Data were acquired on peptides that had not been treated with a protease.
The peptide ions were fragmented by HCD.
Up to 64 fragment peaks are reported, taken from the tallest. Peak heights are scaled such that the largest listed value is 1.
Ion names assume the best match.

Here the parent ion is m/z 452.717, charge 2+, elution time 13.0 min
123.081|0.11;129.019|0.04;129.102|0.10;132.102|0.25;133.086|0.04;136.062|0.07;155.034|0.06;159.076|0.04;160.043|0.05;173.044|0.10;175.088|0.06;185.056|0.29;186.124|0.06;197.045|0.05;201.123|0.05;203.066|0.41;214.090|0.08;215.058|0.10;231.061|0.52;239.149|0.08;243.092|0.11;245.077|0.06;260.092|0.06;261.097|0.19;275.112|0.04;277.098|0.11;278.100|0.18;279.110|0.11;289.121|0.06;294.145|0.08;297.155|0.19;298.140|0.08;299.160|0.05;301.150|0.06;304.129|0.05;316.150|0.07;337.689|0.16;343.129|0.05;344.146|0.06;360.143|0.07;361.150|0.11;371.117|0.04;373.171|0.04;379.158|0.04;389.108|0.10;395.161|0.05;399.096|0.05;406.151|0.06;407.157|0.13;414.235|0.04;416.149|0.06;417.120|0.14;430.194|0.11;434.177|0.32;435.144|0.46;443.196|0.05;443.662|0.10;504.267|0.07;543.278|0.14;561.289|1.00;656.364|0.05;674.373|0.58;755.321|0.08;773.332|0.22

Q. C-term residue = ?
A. Leucine or isoleucine, L/I.

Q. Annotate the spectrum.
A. 132.102 y1 +L | 504.267 y4 +KDE | 561.289 y5 +G | 674.373 y6 +L | 337.689 y6^2 | 231.061 b2 +DD | 344.146 b3 +L | 773.332 b7 | 543.278 y5-18 | 656.364 y6-18 | 755.321 b7-18 | 203.066 a2 | 316.150 a3 | 186.124 int(GK) | 245.077 int(DE) | 301.150 int(GKD) | 373.171 int(KDE) | 414.235 int(DLGK) | 430.194 int(GKDE)

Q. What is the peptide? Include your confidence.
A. DDLGKDEL [0.98]

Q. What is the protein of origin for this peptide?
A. Protein disulfide-isomerase A6 (PDIA6, Q15084), residues 433 to 440.

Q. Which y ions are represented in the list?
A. y1, y4, y5 and y6.

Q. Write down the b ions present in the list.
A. b2, b3 and b7.